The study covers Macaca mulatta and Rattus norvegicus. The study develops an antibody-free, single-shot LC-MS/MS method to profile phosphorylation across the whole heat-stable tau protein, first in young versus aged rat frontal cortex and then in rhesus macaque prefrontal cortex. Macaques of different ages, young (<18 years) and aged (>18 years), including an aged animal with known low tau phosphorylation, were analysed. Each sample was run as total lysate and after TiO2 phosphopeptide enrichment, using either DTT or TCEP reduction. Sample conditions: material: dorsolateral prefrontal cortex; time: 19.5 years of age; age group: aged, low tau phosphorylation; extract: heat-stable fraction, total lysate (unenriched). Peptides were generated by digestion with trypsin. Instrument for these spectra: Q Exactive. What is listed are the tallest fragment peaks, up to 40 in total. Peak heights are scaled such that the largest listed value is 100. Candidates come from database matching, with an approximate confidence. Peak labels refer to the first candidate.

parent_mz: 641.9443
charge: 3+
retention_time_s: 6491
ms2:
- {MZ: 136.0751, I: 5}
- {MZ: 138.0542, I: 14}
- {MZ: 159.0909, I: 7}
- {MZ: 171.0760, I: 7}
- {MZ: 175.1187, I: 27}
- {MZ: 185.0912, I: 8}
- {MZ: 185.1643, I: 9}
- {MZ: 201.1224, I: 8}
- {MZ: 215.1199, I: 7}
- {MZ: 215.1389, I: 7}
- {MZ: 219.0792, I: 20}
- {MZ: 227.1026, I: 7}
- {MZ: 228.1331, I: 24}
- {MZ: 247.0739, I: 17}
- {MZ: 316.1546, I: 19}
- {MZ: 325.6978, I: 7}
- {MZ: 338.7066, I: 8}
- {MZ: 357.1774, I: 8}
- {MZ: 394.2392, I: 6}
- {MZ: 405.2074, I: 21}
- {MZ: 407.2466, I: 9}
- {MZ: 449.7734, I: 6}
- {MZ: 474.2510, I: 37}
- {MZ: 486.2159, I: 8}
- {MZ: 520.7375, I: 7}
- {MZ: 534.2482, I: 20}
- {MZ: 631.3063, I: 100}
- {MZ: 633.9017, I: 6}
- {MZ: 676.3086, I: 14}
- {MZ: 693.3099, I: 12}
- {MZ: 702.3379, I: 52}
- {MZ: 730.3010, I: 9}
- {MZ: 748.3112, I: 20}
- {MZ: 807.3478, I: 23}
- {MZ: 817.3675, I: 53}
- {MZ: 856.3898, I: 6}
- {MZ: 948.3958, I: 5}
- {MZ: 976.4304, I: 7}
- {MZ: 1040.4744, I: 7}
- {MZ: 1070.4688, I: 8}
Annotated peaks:
ion	m/z
y1	175.1187
internal-DM-28	219.0792
internal-PE	227.1026
b2	228.1331
internal-DM	247.0739
y5^2+	316.1546
b3	357.1774
y3	405.2074
b4	486.2159
y4	534.2482
y5	631.3063
y6	702.3379
b6-18	730.3010
b6	748.3112
y7	817.3675
y8	948.3958
b8	976.4304
Candidates:
- VQEEFDIDMDAPETER, probability 99%
Mods: none; Elemental formula: C80H122N20O33S; Theoretical neutral mass: 1922.8204 Da; Precursor error: -4.8 ppm; Share of listed intensity explained: 65%; Backbone bonds with an ion: 11 of 15; Precursor neutral mass: 1922.811 Da